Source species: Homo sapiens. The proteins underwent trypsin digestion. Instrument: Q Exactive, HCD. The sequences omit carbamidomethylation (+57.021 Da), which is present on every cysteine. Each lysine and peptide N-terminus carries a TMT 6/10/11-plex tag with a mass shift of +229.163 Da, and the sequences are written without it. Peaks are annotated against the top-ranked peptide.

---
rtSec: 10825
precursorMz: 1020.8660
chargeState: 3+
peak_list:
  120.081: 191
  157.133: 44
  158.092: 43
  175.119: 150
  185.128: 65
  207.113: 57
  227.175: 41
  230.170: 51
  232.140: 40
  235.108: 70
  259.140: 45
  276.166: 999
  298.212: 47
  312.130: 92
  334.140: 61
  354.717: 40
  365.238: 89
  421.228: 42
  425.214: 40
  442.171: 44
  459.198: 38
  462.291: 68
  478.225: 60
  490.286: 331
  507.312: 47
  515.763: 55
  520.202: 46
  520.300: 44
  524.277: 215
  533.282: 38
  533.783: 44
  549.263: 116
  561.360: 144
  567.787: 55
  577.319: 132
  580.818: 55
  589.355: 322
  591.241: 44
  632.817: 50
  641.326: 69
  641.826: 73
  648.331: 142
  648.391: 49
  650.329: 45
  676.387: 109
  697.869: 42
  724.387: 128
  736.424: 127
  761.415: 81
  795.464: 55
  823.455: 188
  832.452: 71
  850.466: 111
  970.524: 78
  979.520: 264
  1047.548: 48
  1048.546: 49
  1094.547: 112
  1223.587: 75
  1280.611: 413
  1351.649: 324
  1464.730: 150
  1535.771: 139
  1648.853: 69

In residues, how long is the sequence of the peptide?
27 residues long.

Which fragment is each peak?
y(1) +R = 175.12; y(2) +T = 276.17; y(4) +SD = 478.23; y(5) +A = 549.26; y(6) +V = 648.33; y(7) +I = 761.42; y(8) +A = 832.45; y(9) +F = 979.52; y(10) +D = 1094.55; y(11) +E = 1223.59; y(12) +G = 1280.61; y(13) +A = 1351.65; y(14) +I = 1464.73; y(15) +A = 1535.77; y(16) +L = 1648.85; b(4) = 724.39; b(5) +V = 823.46; b(6) +F = 970.52; y(1)-NH3 = 158.09; y(2)-NH3 = 259.14; a(5) = 795.46; int. LA-CO = 157.13; int. LA = 185.13; int. IL = 227.18; int. ILA = 298.21; int. DFA = 334.14; Imm-F = 120.08; intact tag = 230.17

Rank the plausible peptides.
FSPYVFNGGTILAIAGEDFAIVASDTR
Match confidence: 99%